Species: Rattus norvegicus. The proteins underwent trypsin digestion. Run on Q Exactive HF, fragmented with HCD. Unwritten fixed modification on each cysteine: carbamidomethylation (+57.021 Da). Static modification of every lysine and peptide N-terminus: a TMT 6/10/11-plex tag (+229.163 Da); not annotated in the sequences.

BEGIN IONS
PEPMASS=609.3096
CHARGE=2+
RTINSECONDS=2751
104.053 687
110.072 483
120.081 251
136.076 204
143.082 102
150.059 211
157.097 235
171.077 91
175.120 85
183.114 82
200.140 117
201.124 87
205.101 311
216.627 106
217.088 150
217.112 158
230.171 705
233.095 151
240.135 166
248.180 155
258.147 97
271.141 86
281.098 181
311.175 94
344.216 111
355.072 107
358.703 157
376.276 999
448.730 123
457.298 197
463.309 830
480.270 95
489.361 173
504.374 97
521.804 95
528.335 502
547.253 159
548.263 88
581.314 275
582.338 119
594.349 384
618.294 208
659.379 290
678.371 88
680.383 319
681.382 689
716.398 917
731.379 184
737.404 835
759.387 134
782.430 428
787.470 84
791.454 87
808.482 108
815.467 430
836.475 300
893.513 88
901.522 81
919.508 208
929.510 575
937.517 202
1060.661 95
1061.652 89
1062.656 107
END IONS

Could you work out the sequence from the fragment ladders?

The precursor ion (m/z 609.3096, charge 2+) has a neutral mass of 1216.605 Da.

b series, read from the N-terminus, beginning at a proton (1.007):
b2 480.270: +479.263 = a gap that could be S + Y, after taking off the terminal +229.16
b3 581.314: +101.044 = T
b4 680.383: +99.069 = V
b5 737.404: +57.021 = G
b6 836.475: +99.071 = V
b7 937.517: +101.042 = T
Going from the last b ion to the whole peptide (MH+ minus water): 262.08 = a gap that could be D + F, or M + M

The steps fix {479.263}TVGVT{262.08}, where a mass stands for residues that they leave open.

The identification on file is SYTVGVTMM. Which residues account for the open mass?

479.263: [TMT6plex]-SY, 479.258 by calculation
262.08: MM, 262.081 by calculation
Total: 1216.603 Da calculated, 1216.605 Da from the precursor.

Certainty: 99%
Fragment annotation: 150.059 is y1, 281.098 is y2, 480.270 is b2, 581.314 is b3, 680.383 is b4, 737.404 is b5, 836.475 is b6, 937.517 is b7, 919.508 is b7-H2O, 808.482 is a6, 240.135 is internal TVG-H2O, 258.147 is internal TVG, 104.053 is imm M, 136.076 is imm Y, 230.171 is whole tag